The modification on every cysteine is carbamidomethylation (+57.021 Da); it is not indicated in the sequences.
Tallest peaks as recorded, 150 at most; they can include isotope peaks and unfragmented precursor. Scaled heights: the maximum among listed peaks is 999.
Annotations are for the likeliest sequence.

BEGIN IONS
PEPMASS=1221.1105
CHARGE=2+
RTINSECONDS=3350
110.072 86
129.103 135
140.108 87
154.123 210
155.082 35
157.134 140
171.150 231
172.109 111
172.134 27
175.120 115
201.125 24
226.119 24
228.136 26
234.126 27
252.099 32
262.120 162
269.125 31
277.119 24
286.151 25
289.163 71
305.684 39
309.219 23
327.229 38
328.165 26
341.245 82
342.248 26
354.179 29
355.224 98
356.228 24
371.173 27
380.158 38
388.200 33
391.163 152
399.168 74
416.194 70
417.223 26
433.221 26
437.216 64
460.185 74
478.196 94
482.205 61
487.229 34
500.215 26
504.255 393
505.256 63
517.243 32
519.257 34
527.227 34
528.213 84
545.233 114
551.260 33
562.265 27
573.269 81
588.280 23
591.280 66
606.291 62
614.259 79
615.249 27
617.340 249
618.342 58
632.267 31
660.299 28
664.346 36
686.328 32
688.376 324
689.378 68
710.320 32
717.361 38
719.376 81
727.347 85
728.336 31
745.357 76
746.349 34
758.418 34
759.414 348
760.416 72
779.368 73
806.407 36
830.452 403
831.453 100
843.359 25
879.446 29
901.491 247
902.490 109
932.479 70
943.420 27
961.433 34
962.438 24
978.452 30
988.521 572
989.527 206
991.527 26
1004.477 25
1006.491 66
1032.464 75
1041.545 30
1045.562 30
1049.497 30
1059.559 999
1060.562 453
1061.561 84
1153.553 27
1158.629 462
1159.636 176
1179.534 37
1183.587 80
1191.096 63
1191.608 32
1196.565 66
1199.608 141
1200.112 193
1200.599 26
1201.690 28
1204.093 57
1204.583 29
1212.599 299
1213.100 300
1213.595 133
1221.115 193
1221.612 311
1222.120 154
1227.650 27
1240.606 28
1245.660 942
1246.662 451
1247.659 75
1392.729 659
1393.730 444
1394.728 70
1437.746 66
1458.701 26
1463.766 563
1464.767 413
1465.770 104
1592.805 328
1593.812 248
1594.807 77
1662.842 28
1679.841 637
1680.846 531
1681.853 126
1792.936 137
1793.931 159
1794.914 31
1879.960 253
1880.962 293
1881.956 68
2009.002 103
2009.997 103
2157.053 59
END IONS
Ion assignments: y_1 +R (175.120), y_2 +N (289.163), y_3 +Q (417.223), y_4 +S (504.255), y_5 +L (617.340), y_6 +A (688.376), y_7 +A (759.414), y_8 +A (830.452), y_9 +A (901.491), y_10 +S (988.521), y_11 +A (1059.559), y_12 +V (1158.629), y_13 +S (1245.660), y_14 +F (1392.729), y_15 +A (1463.766), y_16 +E (1592.805), y_17 +S (1679.841), y_18 +L (1792.936), y_19 +S (1879.960), y_20 +E (2009.002), b_1 +[+43.0058]-K (172.109), b_2 +N (286.151), b_3 +F (433.221), b_4 +E (562.265), b_8 (978.452), b_9 +A (1049.497), b_10 +F (1196.565), y_4-17 (487.229), y_11-18 (1041.545), y_13-18 (1227.650), b_2-17 (269.125), b_3-17 (416.194), b_4-17 (545.233), b_5-17 (632.267), b_6-17 (745.357), b_8-17 (961.433), b_9-17 (1032.464), b_10-17 (1179.534), precursor-17^2 (1212.599), precursor^2 (1221.115), int(SL) (201.125), int(NF-28) (234.126), int(NF) (262.120), int(FE) (277.119), int(NFE) (391.163), int(NFES) (478.196), y_4+i (505.256), y_5+i (618.342), y_6+i (689.378), y_7+i (760.416), y_8+i (831.453), y_9+i (902.490), b_8-17+i (962.438), y_10+i (989.527), y_11+i (1060.562), y_11+2i (1061.561), y_12+i (1159.636), precursor-17^2+i (1213.100), precursor-17^2+2i (1213.595), precursor^2+i (1221.612), precursor^2+2i (1222.120), y_13+i (1246.662), y_13+2i (1247.659), y_14+i (1393.730), y_14+2i (1394.728), y_15+i (1464.767), y_15+2i (1465.770), y_16+i (1593.812), y_16+2i (1594.807), y_17+i (1680.846), y_17+2i (1681.853), y_18+i (1793.931), y_19+i (1880.962), y_19+2i (1881.956), y_20+i (2009.997)
Proposed peptide: [+43.0058]-KNFESLSEAFSVASAAAALSQNR [fairly high]
Modifications: carbamylation on the N-terminus; Elemental formula: C104H165N31O37; Monoisotopic mass: 2440.1983 Da; Backbone bonds with an ion: 22 of 22; Source protein: Dolichyl-diphosphooligosaccharide--protein glycosyltransferase subunit 2 (Rpn2, Q9DBG6); Position in protein: 244-266

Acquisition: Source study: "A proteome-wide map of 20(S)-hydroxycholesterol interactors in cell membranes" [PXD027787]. The analysed material came from Mus musculus. A biotinylated, photoreactive chemoproteomics probe mimicking the osteogenic oxysterol 20(S)-hydroxycholesterol was used to map its protein interactors in membranes of living mouse fibroblasts. Probe pulldowns with competition by 20(S)-hydroxycholesterol and related sterols were quantified by TMT multiplexing or label-free analysis. Conditions of this sample: strain: NIH3T3; material: cell lysate; extract: biotinylated 20(S)-hydroxycholesterol probe pulldown. Proteins were cut into peptides with trypsin. Fragmentation = HCD.